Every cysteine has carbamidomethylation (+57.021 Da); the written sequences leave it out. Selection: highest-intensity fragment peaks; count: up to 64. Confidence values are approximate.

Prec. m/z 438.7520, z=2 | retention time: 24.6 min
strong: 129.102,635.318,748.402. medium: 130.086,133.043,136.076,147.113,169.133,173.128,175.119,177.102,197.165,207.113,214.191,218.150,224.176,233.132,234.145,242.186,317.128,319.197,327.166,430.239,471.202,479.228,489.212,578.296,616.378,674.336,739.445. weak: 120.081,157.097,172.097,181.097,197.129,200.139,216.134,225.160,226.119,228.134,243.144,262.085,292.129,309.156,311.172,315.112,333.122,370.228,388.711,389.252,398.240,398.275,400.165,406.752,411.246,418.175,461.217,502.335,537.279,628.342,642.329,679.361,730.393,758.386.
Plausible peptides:
1. KIGVCTAK (0.99)
Modified residues: only the fixed ones
Elemental formula: C37H69N11O11S
Precursor error: -0.5 ppm
Explained intensity: 66%
Backbone bonds with an ion: 7 of 7
Source protein: CCN family member 2 (CCN2, P29279)
Species: Homo sapiens
Measured neutral mass: 875.489 Da
Fragment assignments:
129.102 y1-18
130.086 y1-17
133.043 imm. C(cam)
147.113 y1
157.097 internal-GV
200.139 y2-18
214.191 a2
218.150 y2
224.176 b2-18
225.160 b2-17
242.186 b2
262.085 internal-CT
309.156 y6-18^2
315.112 internal-CTA-18
317.128 internal-GVC
319.197 y3
333.122 internal-CTA
398.275 b4
418.175 internal-GVCT
430.239 prec-17^2
461.217 y4-18
479.228 y4
578.296 y5
635.318 y6
642.329 b6-17
730.393 b7
748.402 y7

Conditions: The biological material was derived from Homo sapiens. The sample: clinical group: histologically normal; time: adult; material: gallbladder; extract: basic reversed-phase peptide fractionation; method: basic reversed-phase fractionation, LTQ Orbitrap Elite; fraction: 21. Proteolytic enzyme: trypsin. Ion dissociation was performed by HCD.